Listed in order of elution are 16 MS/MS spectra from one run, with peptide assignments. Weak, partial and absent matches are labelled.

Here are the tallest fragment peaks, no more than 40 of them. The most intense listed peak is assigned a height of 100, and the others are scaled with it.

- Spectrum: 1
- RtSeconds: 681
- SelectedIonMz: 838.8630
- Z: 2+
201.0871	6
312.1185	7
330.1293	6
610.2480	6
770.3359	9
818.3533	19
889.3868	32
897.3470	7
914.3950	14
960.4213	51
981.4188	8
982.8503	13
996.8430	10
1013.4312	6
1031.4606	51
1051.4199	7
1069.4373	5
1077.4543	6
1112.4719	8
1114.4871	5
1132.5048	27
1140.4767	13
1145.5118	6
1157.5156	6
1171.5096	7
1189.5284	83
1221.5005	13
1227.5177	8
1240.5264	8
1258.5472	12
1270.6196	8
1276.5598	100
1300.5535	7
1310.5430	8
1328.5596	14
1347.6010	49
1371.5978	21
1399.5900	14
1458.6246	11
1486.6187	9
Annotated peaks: no assignments
Peptide call: unassigned

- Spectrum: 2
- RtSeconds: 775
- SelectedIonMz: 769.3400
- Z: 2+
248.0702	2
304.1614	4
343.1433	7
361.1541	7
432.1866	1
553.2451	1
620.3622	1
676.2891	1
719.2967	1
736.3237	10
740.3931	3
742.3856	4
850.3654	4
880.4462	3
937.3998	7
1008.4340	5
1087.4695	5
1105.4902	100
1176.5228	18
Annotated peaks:
y10+	1105.4902
y11+	1176.5228
y6+	736.3237
b3+	361.1541
b3-H2O+	343.1433
y8+	937.3998
y10-H2O+	1087.4695
y9+	1008.4340
y7+	850.3654
y2+	304.1614
b2+	248.0702
y6-NH3+	719.2967
b4+	432.1866
y10++	553.2451
Peptide call: C(+57.02)SLAPASNPGYDER at M+1
Confidence in the match: firm
Also possible: none
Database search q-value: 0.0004 | Residues the ladder does not order: C1-S2, P9-D12, E13-R14

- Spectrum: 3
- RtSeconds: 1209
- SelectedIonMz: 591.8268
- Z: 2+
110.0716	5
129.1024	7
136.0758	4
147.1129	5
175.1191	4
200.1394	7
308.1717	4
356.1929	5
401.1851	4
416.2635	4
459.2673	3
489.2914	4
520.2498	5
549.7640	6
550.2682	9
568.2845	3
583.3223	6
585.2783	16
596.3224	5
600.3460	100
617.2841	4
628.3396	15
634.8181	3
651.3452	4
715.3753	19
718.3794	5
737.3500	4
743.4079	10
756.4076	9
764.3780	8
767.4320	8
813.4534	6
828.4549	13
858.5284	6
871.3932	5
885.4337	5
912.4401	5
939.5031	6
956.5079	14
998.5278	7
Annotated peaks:
y1-H2O+	129.1024
y8+	858.5284
b5-H2O+	520.2498
y1+	147.1129
immonium H	110.0716
b6+	651.3452
y9-H2O++	489.2914
Peptide call: DAHTLLIAAEK at M+1
Confidence in the match: tentative
Also possible: none

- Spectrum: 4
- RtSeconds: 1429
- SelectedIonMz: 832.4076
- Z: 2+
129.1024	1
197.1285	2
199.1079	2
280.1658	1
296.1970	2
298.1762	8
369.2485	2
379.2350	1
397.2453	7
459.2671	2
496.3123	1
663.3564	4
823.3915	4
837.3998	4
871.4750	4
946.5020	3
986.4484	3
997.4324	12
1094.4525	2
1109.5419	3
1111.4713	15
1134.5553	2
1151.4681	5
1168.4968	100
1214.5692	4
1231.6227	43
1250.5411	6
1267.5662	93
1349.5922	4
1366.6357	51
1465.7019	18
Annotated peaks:
y10+	1168.4968
y11+	1267.5662
y12+	1366.6357
y13+	1465.7019
y9+	1111.4713
y8+	997.4324
b3+	298.1762
b4+	397.2453
y11-NH3+	1250.5411
y10-NH3+	1151.4681
y7+	837.3998
y6+	663.3564
precursor-H2O++	823.3915
int(PVV)	296.1970
a4+	369.2485
y9-NH3+	1094.4525
y4+	459.2671
b2+	199.1079
int(PV)	197.1285
b3-H2O+	280.1658
b4-H2O+	379.2350
b5+	496.3123
Peptide call: TPVVVGNC(+57.02)C(+71.04)GFAVNR
Confidence in the match: good
Also possible: none
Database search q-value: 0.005 | Residues the ladder does not order: T1-P2, G10-F11, A12-R15

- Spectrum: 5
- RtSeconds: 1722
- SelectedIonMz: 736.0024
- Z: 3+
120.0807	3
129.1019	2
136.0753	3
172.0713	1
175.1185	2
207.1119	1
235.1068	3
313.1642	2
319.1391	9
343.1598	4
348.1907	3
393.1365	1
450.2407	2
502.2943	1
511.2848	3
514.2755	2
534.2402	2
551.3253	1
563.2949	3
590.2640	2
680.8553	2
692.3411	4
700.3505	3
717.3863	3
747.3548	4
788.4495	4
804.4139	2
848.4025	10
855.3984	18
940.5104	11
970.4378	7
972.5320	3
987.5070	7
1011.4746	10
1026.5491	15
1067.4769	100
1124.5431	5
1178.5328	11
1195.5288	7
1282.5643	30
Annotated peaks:
y8+	1067.4769
y10+	1282.5643
y6+	855.3984
b3+	319.1391
y9+	1195.5288
int(LND)	343.1598
y5+	692.3411
immonium F	120.0807
immonium Y	136.0753
y4+	563.2949
y8++	534.2402
y1+	175.1185
int(NDY)	393.1365
b2+	172.0713
Peptide call: NGFVLNDYSQPDYEEMKR at M+1
Confidence in the match: good
Also possible: none
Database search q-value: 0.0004 | Residues the ladder does not order: N1-G2, V4-Y8, P11-D12, E15-K17

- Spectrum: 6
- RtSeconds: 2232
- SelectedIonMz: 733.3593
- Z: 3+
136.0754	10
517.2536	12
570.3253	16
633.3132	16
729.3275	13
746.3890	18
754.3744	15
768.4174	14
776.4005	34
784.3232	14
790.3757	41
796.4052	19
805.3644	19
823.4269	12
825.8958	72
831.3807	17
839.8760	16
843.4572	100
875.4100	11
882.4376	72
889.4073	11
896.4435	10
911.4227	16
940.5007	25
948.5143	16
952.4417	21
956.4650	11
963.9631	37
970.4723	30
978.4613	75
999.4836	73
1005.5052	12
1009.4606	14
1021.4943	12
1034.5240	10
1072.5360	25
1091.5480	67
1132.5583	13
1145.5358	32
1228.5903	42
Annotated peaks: no assignments
Peptide call: not identified

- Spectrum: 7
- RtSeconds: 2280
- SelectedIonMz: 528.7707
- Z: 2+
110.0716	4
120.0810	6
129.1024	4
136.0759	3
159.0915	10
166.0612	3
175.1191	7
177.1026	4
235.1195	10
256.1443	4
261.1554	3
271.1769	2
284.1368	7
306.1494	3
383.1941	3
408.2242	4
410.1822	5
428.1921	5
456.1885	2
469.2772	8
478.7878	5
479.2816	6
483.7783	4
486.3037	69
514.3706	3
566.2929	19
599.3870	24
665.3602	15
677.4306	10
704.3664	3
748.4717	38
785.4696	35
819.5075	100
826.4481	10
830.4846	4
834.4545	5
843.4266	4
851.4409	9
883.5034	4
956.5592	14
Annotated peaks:
y5+	566.2929
y6+	665.3602
immonium W	159.0915
y7+	851.4409
immonium F	120.0810
a2+	177.1026
y1-H2O+	129.1024
y3+	408.2242
y2+	261.1554
Peptide call: GFWVSAFNK at M+1
Confidence in the match: good
Also possible: none
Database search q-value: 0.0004 | Residues the ladder does not order: G1-F2, S5-A6, N8-K9

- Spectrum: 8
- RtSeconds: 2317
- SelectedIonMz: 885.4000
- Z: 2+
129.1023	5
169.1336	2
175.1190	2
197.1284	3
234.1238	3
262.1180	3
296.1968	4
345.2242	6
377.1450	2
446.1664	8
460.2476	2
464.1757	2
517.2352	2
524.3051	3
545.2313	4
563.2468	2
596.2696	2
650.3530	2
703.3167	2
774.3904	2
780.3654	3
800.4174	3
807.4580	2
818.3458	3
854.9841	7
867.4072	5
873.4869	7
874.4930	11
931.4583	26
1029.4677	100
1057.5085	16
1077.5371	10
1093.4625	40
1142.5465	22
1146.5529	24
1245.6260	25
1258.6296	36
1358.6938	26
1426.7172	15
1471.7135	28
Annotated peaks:
y9-CH4SO+	1029.4677
y9+	1093.4625
y10-CH4SO+	1142.5465
b4-H2O+	446.1664
y3+	345.2242
b5-H2O+	545.2313
b2+	262.1180
a2+	234.1238
b4+	464.1757
b3+	377.1450
b5+	563.2468
y4+	460.2476
y1+	175.1190
Peptide call: NFDSVIPEMM(+15.99)EDGIR at M+1
Confidence in the match: tentative
Also possible: NFDSVIPEM(+15.99)MEDGIR at M+1 [tentative]

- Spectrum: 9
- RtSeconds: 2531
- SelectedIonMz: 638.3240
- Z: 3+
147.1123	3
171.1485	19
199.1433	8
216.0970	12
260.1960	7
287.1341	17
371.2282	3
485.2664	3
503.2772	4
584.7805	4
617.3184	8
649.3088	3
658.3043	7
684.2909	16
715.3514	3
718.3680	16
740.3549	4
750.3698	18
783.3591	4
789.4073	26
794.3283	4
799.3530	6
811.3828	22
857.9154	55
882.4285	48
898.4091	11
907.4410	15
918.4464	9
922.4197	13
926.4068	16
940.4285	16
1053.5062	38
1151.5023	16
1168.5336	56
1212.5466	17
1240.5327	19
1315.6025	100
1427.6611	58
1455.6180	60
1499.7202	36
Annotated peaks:
y11+	1315.6025
y10+	1168.5336
y15++	857.9154
b8+	882.4285
y13+	1499.7202
y7+	789.4073
a2+	171.1485
y13++	750.3698
int(SQA)	287.1341
y10-NH3+	1151.5023
y6+	718.3680
y16++	907.4410
int(SQ)	216.0970
y8+	918.4464
y5+	617.3184
b2+	199.1433
y11++	658.3043
y2+	260.1960
y10++	584.7805
y4+	503.2772
y3-H2O+	371.2282
b5+	485.2664
y11-H2O++	649.3088
y1+	147.1123
Peptide call: VVSQALFDLEATNNELK + a sodium ion in place of a proton (+21.982 Da) (site open)
Confidence in the match: good
Also possible: none

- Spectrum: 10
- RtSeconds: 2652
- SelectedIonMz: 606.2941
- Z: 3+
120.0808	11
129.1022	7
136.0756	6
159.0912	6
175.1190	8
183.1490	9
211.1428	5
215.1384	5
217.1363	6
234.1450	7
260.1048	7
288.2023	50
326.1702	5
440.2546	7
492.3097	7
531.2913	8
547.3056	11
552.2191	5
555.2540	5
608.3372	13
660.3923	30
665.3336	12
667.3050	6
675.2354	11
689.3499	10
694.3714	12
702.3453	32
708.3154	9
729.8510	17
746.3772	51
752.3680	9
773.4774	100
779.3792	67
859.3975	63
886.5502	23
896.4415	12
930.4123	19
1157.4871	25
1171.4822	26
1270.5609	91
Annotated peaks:
y14++	779.3792
y15++	859.3975
y8+	746.3772
y2+	288.2023
y13++	729.8510
y7+	689.3499
y5+	531.2913
y1+	175.1190
b2+	260.1048
immonium W	159.0912
immonium Y	136.0756
Peptide call: VC(+57.02)VEYVWIGGTGADLR plus a sodium ion in place of a proton (+21.982 Da), site not determined
Confidence in the match: good
Also possible: none

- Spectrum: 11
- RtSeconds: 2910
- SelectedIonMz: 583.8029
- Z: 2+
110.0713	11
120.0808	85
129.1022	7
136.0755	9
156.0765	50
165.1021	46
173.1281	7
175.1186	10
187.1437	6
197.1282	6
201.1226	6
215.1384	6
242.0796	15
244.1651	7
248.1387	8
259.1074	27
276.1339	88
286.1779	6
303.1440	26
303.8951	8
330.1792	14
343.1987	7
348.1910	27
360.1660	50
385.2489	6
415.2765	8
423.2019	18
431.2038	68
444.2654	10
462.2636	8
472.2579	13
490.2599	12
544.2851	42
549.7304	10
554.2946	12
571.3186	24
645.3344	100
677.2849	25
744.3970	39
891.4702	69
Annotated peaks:
y6+	645.3344
b2+	276.1339
immonium F	120.0808
y8+	891.4702
y4+	431.2038
y3+	360.1660
y1+	156.0765
y5+	544.2851
y7+	744.3970
b2-NH3+	259.1074
int(FVT)	348.1910
y2+	303.1440
b3+	423.2019
int(FVT-H2O)	330.1792
immonium H	110.0713
a2+	248.1387
int(VT-CO)	173.1281
int(TLAG)	343.1987
int(TLA)	286.1779
int(TL-CO)	187.1437
int(TL-H2O)	197.1282
int(TL)	215.1384
int(VT)	201.1226
Peptide call: FQFVTLAGFH
Confidence in the match: firm
Also possible: none
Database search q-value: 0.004 | Residues the ladder does not order: F1-Q2

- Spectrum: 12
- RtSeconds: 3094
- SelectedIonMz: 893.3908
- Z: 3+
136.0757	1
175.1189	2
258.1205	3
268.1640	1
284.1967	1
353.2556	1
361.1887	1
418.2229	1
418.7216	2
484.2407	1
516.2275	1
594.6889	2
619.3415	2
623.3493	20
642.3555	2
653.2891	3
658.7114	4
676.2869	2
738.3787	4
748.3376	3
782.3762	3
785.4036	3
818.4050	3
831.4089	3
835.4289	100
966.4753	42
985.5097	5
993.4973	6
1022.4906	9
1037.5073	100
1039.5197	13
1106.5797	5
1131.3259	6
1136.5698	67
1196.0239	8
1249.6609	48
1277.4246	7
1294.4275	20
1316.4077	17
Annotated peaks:
y9+	1037.5073
y7+	835.4289
y10+	1136.5698
y11+	1249.6609
y8+	966.4753
y5+	623.3493
b14+	1316.4077
y20++	1022.4906
y6+	738.3787
y7-NH3+	818.4050
y1+	175.1189
int(GIL)	284.1967
y7++	418.2229
Peptide call: GAC(+57.02)GC(+57.02)ESNTGDGAGILVAMPDTFLSR and a sodium ion in place of a proton (+21.982 Da), position not fixed by the fragments
Confidence in the match: tentative
Also possible: none

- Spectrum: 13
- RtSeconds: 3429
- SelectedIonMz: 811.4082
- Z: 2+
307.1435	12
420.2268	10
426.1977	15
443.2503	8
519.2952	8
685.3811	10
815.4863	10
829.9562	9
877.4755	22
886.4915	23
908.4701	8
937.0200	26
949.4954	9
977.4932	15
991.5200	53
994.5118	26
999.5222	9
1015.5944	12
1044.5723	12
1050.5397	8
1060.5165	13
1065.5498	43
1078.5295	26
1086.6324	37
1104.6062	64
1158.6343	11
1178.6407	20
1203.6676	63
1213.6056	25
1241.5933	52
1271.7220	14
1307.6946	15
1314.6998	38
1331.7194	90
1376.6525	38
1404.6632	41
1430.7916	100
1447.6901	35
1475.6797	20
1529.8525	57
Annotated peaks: no assignments
Peptide call: not identified

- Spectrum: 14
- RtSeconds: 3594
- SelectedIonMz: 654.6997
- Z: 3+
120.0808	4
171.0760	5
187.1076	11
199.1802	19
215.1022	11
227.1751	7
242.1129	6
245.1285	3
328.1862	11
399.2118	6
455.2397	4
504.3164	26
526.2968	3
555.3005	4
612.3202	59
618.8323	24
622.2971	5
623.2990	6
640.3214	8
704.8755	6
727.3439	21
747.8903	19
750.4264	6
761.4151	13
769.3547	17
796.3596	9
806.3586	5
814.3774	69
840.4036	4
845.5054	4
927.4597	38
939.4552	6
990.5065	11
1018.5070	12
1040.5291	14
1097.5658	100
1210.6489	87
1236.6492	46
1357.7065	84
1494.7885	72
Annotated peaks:
y12+	1236.6492
y4+	504.3164
y12++	618.8323
y15++	761.4151
a2+	187.1076
b3+	328.1862
b2+	215.1022
y14++	704.8755
immonium F	120.0808
Peptide call: DVLIITAPGSGAEVIPFLK and a sodium ion in place of a proton (+21.982 Da), position not fixed by the fragments
Confidence in the match: tentative
Also possible: none

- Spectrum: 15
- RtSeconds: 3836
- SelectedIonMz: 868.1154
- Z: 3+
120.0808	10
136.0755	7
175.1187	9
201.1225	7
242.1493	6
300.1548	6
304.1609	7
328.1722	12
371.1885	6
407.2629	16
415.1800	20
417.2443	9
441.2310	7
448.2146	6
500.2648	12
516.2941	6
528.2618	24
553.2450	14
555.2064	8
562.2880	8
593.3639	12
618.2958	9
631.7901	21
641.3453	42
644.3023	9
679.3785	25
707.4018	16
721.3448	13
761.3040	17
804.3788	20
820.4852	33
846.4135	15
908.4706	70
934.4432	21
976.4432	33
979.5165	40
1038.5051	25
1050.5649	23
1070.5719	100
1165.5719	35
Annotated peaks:
y18++	979.5165
b10+	1050.5649
y1+	175.1187
y3+	417.2443
b6+	644.3023
immonium Y	136.0755
y2+	304.1609
b3+	242.1493
b4+	371.1885
Peptide call: ALGEWSPIPVTYAGGARTIEDLER at M+1
Confidence in the match: good
Also possible: none
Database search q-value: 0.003 | Residues the ladder does not order: A1-G3, W5-S6, P7-V10, T11-D21

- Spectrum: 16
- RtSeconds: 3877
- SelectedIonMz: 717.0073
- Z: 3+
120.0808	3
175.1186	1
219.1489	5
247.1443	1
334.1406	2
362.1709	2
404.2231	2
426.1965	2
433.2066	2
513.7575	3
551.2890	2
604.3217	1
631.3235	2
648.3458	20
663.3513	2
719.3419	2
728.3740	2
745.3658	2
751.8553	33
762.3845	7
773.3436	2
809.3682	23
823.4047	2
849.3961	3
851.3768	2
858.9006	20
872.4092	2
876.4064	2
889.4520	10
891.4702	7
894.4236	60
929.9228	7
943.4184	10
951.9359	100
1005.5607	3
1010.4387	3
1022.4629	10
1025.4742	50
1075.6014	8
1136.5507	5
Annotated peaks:
y16++	951.9359
y15++	894.4236
y17++	1025.4742
y12++	751.8553
y13++	809.3682
y5+	648.3458
y14++	858.9006
y16-NH3++	943.4184
y6+	762.3845
a2+	219.1489
immonium F	120.0808
b3+	362.1709
y3+	404.2231
y7-NH3+	876.4064
y6-NH3+	745.3658
y5-NH3+	631.3235
y4+	551.2890
b4+	433.2066
int(FDA)	334.1406
y1+	175.1186
b2+	247.1443
Peptide call: VFDAVDMTLLEMNPFTQR + a sodium ion in place of a proton (+21.982 Da) (site open)
Confidence in the match: good
Also possible: none

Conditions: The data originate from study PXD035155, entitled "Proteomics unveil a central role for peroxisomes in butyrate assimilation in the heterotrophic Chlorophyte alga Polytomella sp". Sample from Polytomella sp. SAG 198.80. Experimental condition: strain: SAG 198.80; material: cells; medium: HBP medium with butyrate (1 gC/L); time: exponential growth phase. Proteolysis: trypsin. Mass spectrometer used: Q Exactive HF.